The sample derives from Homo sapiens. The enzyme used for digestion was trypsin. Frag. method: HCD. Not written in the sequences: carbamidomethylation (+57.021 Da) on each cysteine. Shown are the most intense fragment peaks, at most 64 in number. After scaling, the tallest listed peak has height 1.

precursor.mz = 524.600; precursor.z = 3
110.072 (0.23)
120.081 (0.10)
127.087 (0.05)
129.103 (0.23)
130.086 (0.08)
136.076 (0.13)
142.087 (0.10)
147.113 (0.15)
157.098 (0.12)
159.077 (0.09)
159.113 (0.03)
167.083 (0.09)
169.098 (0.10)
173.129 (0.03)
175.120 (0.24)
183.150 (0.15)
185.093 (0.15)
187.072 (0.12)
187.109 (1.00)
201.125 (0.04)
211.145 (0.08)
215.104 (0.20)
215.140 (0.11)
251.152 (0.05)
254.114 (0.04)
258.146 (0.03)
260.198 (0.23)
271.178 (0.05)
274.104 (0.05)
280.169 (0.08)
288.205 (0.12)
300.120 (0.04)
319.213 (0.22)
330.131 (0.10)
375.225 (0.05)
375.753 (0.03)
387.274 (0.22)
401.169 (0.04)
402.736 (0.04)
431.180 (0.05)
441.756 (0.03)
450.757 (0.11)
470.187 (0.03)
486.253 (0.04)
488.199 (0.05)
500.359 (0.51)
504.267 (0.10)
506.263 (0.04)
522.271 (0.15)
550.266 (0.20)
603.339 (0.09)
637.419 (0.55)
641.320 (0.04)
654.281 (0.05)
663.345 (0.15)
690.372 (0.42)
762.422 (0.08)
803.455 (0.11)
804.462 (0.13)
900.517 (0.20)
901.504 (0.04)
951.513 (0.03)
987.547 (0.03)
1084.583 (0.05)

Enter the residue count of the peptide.
It has 15 residues.

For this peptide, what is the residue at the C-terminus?
That is lysine (K).

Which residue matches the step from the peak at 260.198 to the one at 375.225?
The distance between the peaks is 115.027, which fits the residue mass of aspartate (D), 115.027.

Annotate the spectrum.
147.113: y_1 +K, 260.198: y_2 +L, 375.225: y_3 +D, 504.267: y_4 +Q[Deamidated], 603.339: y_5 +V, 690.372: y_6 +S, 803.455: y_7 +L, 900.517: y_8 +P, 450.757: y_8 2+, 987.547: y_9 +S, 1084.583: y_10 +P, 215.104: b_2 +DV, 330.131: b_3 +D, 401.169: b_4 +A, 488.199: b_5 +S, 129.103: y_1-H2O, 130.086: y_1-NH3, 486.253: y_4-H2O, 441.756: y_8-H2O 2+, 470.187: b_5-H2O, 654.281: b_7-H2O, 187.109: a_2, 274.104: int DAS, 431.180: int SVQ[Deamidated]D, 641.320: int PLSVQ[Deamidated]D

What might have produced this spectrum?
DVDASPSPLSVQ[Deamidated]DLK (0.99)

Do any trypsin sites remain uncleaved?
No missed sites.

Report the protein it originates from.
SURP and G-patch domain-containing protein 1 (SUGP1, Q8IWZ8), residues 405 to 419.

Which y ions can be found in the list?
y1, y2, y3, y4, y5, y6, y7, y8, y9 and y10.

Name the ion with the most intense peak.
At m/z 187.109: a_2, corresponding to the first 2 residues (DV), charge 1+, minus CO.